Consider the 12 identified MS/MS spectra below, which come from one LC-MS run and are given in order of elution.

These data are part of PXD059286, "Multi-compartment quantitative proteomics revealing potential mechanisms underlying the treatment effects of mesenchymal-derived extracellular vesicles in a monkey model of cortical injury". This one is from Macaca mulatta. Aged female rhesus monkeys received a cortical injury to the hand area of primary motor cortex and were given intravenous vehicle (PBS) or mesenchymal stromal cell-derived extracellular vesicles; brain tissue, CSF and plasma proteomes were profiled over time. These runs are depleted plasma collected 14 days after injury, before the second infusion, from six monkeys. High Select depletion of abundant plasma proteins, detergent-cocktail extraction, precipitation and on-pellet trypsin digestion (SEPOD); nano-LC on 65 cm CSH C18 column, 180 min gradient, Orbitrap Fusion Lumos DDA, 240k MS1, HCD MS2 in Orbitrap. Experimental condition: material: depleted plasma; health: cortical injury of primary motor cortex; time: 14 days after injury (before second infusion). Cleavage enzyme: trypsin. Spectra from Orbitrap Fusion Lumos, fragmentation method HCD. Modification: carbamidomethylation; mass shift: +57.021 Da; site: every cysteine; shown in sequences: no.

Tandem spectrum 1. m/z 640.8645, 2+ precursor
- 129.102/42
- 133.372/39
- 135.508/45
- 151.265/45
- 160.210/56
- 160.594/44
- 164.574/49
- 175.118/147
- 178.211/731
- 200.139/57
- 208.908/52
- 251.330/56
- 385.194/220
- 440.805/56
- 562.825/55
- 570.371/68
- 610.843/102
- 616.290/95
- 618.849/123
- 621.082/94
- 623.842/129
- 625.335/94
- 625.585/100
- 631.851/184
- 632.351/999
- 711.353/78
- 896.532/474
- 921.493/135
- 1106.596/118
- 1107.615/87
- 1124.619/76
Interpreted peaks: y1 +R at 175.118, y5 at 570.371, y8 +PTQ at 896.532, b3 +NNR at 385.194, b6 +PTQ at 711.353, b8 +PL at 921.493, b10 +KG at 1106.596, parent-H2O²⁺ at 631.851, parent-NH3²⁺ at 632.351
Call: NNRPTQPLKGR (fairly high, 90%)

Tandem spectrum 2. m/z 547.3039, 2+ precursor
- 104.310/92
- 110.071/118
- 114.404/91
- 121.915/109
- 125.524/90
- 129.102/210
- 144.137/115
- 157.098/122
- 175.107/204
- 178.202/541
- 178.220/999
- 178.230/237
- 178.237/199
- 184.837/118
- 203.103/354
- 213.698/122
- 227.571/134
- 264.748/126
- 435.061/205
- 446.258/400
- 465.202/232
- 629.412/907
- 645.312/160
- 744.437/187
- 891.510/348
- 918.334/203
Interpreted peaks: y5 at 629.412, y6 +D at 744.437, y7 +F at 891.510, y7²⁺ at 446.258, b2 +TT at 203.103, b4 +FD at 465.202, a2 at 175.107
Call: TTFDPKKTR (fairly high, 90%)

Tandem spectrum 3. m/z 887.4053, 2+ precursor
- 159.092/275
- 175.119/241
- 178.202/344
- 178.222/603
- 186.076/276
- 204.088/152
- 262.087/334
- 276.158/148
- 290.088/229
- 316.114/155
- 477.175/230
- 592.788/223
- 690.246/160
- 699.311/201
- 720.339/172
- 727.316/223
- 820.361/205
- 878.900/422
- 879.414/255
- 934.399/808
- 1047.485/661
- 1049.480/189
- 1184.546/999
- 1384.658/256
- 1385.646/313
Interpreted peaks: y1 +R at 175.119, y6 at 820.361, y7 +N at 934.399, y8 +I at 1047.485, y9 +H at 1184.546, y11 +SL at 1384.658, b2 +TC at 262.087, b4 +QS at 477.175, b6 +LH at 727.316, parent-NH3²⁺ at 878.900
Call: TCQSLHINEVCQER (high, 99%)

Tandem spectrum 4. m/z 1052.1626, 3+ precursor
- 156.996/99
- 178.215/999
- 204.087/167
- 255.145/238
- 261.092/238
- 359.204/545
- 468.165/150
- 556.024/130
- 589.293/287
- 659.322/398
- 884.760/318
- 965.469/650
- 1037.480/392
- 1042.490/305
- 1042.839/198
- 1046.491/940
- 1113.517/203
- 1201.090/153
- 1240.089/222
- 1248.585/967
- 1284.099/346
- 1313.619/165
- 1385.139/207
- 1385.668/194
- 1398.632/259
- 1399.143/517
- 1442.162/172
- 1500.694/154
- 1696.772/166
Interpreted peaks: y3 +SPR at 359.204, y5 +TE at 589.293, y24²⁺ at 1248.585, y27³⁺ +LER at 965.469, b2 +ME at 261.092, b5 +LER at 659.322, b10 at 1113.517, b12 +VT at 1313.619, b26²⁺ at 1398.632, b27²⁺ +S at 1442.162, y2-NH3 at 255.145, y16-NH3 at 1696.772, y24-NH3²⁺ at 1240.089, parent-NH3³⁺ at 1046.491, b26²⁺ M+1 at 1399.143
Call: MELERPGGNEVTQVGSTSYRTGSETESPR (fairly high, 90%)

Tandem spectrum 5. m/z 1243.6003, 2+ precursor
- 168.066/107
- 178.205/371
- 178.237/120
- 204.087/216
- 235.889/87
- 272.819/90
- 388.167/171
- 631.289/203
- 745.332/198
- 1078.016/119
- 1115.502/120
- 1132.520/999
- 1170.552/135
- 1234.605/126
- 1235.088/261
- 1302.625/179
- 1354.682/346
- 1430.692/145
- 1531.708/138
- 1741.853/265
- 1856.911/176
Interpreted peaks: y8 at 1132.520, y10 +AV at 1302.625, y11 +Q at 1430.692, y14 +PLT at 1741.853, b3 +CVQ at 388.167, b5 +KD at 631.289, b6 +N at 745.332, b12 at 1354.682, b19²⁺ at 1170.552, y8-NH3 at 1115.502, parent-H2O²⁺ at 1234.605, parent-NH3²⁺ at 1235.088
Call: CVQKDNPLTQAVPECQRWEK (fairly high, 90%)

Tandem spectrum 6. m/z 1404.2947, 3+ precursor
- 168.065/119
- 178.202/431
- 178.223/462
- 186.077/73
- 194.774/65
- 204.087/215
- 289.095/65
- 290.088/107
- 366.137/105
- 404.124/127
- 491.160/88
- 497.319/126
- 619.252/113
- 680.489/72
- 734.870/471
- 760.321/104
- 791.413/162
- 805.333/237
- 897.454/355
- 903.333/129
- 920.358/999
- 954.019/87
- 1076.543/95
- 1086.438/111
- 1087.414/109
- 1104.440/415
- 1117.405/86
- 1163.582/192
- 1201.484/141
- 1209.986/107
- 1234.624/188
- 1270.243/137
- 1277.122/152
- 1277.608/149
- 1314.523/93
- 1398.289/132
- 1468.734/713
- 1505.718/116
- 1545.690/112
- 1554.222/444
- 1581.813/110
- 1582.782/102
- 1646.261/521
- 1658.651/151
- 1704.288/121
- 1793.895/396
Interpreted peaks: y4 at 497.319, y8 at 1076.543, y9 +S at 1163.582, y10 +A at 1234.624, y12 +PH at 1468.734, y12²⁺ at 734.870, y13 +I at 1581.813, y13²⁺ at 791.413, y15 +PD at 1793.895, y15²⁺ at 897.454, y22²⁺ at 1277.122, y27²⁺ at 1554.222, y29²⁺ +PS at 1646.261, b3 +CGA at 289.095, b4 +D at 404.124, b5 +S at 491.160, b6 +K at 619.252, b7 +W at 805.333, b8 +D at 920.358, b10 +PS at 1104.440, b11 +P at 1201.484, b15 at 1658.651, b8-NH3 at 903.333, b10-H2O at 1086.438, b10-NH3 at 1087.414, parent-H2O³⁺ at 1398.289
Call: CGADSKWDPSPPACEPSSCTNLPDIPHASWETYPRPK (fairly high, 90%)

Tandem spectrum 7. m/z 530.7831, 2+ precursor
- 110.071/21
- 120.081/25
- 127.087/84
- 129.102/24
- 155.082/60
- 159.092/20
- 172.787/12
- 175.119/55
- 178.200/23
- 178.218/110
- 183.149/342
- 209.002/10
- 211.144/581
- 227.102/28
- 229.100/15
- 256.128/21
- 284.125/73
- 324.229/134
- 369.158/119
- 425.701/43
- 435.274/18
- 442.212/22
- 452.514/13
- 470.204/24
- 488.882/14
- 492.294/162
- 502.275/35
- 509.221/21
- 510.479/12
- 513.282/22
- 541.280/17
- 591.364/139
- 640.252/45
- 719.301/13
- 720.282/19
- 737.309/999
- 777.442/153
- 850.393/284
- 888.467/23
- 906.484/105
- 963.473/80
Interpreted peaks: y1 +R at 175.119, y3 +FI at 435.274, y4 +G at 492.294, y5 +V at 591.364, y6 +W at 777.442, y7 +E at 906.484, y8²⁺ +P at 502.275, b2 +GP at 155.082, b3 +E at 284.125, b4 +W at 470.204, y7-H2O at 888.467, a2 at 127.087, a3 at 256.128, a4 at 442.212, imm(F) at 120.081, imm(W) at 159.092
Call: GPEWVGFIR (high, 99%)

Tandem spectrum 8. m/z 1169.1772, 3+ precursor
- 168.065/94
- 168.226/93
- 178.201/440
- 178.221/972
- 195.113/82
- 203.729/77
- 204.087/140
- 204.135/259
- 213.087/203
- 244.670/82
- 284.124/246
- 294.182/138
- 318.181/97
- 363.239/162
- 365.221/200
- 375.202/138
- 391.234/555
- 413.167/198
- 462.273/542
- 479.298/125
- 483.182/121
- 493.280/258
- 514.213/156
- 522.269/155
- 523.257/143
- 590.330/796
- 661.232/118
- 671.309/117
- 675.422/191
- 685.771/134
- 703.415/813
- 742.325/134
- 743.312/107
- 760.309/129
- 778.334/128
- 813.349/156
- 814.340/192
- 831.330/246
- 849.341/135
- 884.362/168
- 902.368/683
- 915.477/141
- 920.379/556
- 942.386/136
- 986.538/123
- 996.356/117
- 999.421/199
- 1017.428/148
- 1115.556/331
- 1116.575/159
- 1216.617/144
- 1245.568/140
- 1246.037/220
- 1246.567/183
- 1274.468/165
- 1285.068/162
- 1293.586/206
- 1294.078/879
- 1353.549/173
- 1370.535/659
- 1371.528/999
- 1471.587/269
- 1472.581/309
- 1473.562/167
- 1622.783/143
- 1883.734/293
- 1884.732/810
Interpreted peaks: y2 +GK at 204.135, y3 +N at 318.181, y4 +G at 375.202, y5 +F at 522.269, y7 +CM at 813.349, y12 at 1370.535, y12²⁺ at 685.771, y13 +T at 1471.587, y17 at 1883.734, y17²⁺ at 942.386, y24²⁺ at 1293.586, b9 at 849.341, b10 +A at 920.379, b11 +P at 1017.428, b17 at 1622.783, y24-NH3²⁺ at 1285.068, b7-H2O at 661.232, b9-H2O at 831.330, b10-H2O at 902.368, b11-H2O at 999.421, int PDA at 284.124, int PPV at 294.182, int PPVA at 365.221, int PPPV at 391.234, int PDAE at 413.167, int PPPVA at 462.273, int PPVAQ at 493.280, int PDAET at 514.213, int PPPVAQ at 590.330, y12 M+1 at 1371.528, y13 M+1 at 1472.581
Call: CSGTEGSVAAPPPVAQLPDAETPSEEDCMFGNGK (fairly high, 90%)

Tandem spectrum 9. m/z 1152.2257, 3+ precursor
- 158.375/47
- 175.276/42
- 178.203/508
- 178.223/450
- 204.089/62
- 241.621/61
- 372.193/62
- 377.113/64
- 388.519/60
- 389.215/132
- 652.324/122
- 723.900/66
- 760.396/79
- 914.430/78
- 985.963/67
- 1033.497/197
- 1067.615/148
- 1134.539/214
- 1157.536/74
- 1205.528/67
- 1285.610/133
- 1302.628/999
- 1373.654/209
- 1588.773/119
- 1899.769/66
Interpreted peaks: y3 +NQK at 389.215, y7 at 760.396, y10 +GSE at 1033.497, y11 +T at 1134.539, y13 +PA at 1302.628, y14 +A at 1373.654, y16 +SQ at 1588.773, b9 at 1067.615, y3-NH3 at 372.193, y13-NH3 at 1285.610, int TCD at 377.113
Call: KPWEKLVSVTCDFFESQAPATGSENSAVNQK (fairly high, 90%)

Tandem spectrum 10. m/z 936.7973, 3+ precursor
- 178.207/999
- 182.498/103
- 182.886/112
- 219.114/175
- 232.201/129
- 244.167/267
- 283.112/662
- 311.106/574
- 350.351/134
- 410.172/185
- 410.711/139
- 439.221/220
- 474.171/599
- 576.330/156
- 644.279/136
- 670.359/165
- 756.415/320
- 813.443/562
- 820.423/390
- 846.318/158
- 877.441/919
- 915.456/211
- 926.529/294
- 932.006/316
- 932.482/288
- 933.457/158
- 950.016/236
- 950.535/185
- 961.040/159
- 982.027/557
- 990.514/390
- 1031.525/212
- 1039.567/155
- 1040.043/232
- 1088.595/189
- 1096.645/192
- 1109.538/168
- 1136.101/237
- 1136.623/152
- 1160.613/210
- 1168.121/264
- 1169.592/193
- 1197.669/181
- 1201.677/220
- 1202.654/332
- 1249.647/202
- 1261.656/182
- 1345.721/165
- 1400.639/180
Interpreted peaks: y4 at 576.330, y6 +PM[Oxidation] at 820.423, y6²⁺ at 410.711, y7 +G at 877.441, y7²⁺ at 439.221, y8 +I at 990.514, y10 +GL at 1160.613, y11 +T at 1261.656, y17²⁺ at 982.027, y21²⁺ at 1168.121, y22²⁺ +Y at 1249.647, b2 +M[Oxidation]Y at 311.106, b3 +Y at 474.171, b7 at 846.318, b11²⁺ at 644.279, b12 +I at 1400.639, y6-CH4SO at 756.415, y7-CH4SO at 813.443, y8-CH4SO at 926.529, y11-CH4SO at 1197.669, b3-CH4SO at 410.172, a2 at 283.112
Call: M[Oxidation]YYSAVDPTKDIFTGLIGPM[Oxidation]KICR (fairly high, 90%)

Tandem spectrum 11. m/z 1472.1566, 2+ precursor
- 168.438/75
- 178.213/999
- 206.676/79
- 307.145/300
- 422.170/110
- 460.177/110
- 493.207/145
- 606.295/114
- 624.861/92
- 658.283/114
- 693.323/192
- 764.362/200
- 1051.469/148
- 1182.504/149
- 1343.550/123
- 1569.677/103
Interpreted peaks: y2 +CK at 307.145, y3 +D at 422.170, y4 +A at 493.207, y5 +L at 606.295, y6 +S at 693.323, y7 +A at 764.362, y10 +GTE at 1051.469, y11 +M at 1182.504, y14 +VQC at 1569.677, b8-H2O at 658.283
Call: AAFGQGSGPIMLDEVQCMGTEASLADCK (fairly high, 90%)

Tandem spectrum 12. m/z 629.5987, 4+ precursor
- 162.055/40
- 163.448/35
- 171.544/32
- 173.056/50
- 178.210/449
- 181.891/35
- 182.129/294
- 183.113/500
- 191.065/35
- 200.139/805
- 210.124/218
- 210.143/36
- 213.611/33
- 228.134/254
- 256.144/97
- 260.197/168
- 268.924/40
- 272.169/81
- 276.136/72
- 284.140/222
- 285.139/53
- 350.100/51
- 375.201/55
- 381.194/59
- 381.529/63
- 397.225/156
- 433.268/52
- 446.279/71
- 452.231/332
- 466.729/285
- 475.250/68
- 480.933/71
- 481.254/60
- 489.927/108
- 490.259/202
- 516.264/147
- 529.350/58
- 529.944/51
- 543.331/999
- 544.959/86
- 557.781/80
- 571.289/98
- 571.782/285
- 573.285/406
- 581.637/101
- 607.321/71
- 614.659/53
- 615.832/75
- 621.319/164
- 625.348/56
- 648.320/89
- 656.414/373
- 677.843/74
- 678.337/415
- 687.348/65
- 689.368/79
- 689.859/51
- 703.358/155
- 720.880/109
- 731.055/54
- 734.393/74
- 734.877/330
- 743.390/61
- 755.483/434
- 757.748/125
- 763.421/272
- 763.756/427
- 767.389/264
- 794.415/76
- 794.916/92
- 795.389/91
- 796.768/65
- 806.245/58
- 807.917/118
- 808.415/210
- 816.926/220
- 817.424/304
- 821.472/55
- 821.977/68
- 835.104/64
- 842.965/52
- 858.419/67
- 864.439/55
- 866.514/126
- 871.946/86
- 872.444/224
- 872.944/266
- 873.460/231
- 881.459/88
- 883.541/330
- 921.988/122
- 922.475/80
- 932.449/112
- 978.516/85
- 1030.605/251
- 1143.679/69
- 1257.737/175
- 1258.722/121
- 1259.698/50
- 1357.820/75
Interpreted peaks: y2 +LK at 260.197, y3 +W at 446.279, y4 +P at 543.331, y4²⁺ at 272.169, y5 +L at 656.414, y6 +V at 755.483, y7 +Q at 883.541, y8 +F at 1030.605, y10 +NL at 1257.737, y19³⁺ at 763.421, b2 +QV at 228.134, b13²⁺ at 743.390, b14²⁺ +F at 816.926, y7-NH3 at 866.514, b2-H2O at 210.124, b8-NH3 at 858.419, b10-H2O²⁺ at 571.289, b10-NH3²⁺ at 571.782, b11-NH3²⁺ at 621.319, b12-H2O²⁺ at 677.843, b12-NH3²⁺ at 678.337, b13-NH3²⁺ at 734.877, b14-H2O²⁺ at 807.917, b14-NH3²⁺ at 808.415, b15-H2O²⁺ at 871.946, b15-NH3²⁺ at 872.444, b17-NH3²⁺ at 978.516, a2 at 200.139, parent-NH3⁴⁺ at 625.348, int PW-CO at 256.144, int FQ at 276.136, int PW at 284.140, int NLF at 375.201, int LPW at 397.225, int PAHARD at 648.320, y19³⁺ M+1 at 763.756, b14²⁺ M+1 at 817.424, b15-NH3²⁺ M+1 at 872.944
Call: QVPAHARDFHVNLFQVLPWLK (high, 99%)